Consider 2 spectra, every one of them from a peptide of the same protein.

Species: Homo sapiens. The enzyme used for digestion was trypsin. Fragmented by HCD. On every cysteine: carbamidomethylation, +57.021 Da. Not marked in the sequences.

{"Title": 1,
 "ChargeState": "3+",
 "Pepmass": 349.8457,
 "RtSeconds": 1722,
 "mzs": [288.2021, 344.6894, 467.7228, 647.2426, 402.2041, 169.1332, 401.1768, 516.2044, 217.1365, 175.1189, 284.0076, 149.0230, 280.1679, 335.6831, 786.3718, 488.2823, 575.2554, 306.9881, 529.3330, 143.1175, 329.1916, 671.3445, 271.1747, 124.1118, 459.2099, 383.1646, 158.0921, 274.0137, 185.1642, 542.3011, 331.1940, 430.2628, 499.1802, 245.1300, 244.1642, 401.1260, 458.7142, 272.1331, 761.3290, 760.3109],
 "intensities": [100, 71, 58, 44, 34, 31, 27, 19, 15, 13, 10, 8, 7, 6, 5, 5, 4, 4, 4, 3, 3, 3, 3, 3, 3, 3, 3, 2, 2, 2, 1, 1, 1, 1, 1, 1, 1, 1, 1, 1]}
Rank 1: LMDERDLR
ID confidence: near certain
Other possibilities: none found
Explained peaks:
158.0921,y1-NH3
175.1189,y1
217.1365,a2
245.1300,b2
271.1747,y2-NH3
272.1331,int RD
280.1679,y4 2+
288.2021,y2
335.6831,y5-H2O 2+
344.6894,y5 2+
383.1646,int DER-H2O
401.1768,int DER
402.2041,y6 2+
458.7142,y7-H2O 2+
459.2099,y7-NH3 2+
467.7228,y7 2+
516.2044,int DERD
542.3011,y4-NH3
671.3445,y5-NH3
786.3718,y6-NH3

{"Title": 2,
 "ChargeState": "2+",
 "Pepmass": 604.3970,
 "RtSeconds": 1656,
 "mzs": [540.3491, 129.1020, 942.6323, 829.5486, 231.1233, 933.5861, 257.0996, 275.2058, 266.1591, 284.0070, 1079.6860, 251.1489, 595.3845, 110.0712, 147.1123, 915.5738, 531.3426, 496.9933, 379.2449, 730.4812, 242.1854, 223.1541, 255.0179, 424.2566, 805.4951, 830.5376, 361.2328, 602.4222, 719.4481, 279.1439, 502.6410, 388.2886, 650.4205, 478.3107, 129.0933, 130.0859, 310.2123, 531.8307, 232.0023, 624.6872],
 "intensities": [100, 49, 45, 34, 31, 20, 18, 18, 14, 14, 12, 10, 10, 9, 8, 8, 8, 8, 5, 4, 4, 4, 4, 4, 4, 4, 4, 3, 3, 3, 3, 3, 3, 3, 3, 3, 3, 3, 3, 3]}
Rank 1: KHLVQITIKK
ID confidence: near certain
Other possibilities: none found
Explained peaks:
110.0712,imm. H
129.1020,y1-H2O
130.0859,y1-NH3
147.1123,y1
223.1541,int HL-CO
242.1854,int IK
251.1489,int HL
266.1591,b2
275.2058,y2
361.2328,b3-H2O
379.2449,b3
388.2886,y3
478.3107,b4
531.3426,b9 2+
531.8307,y9-NH3 2+
540.3491,y9 2+
595.3845,precursor-H2O 2+
602.4222,y5
719.4481,b6
730.4812,y6
829.5486,y7
915.5738,b8-H2O
933.5861,b8
942.6323,y8
1079.6860,y9

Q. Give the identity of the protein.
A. Translation initiation factor IF-3, mitochondrial (MTIF3, Q9H2K0).

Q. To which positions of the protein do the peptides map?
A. LMDERDLR (108-115), KHLVQITIKK (186-195).

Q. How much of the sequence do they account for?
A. Coverage: 18 of 278 residues, 6%.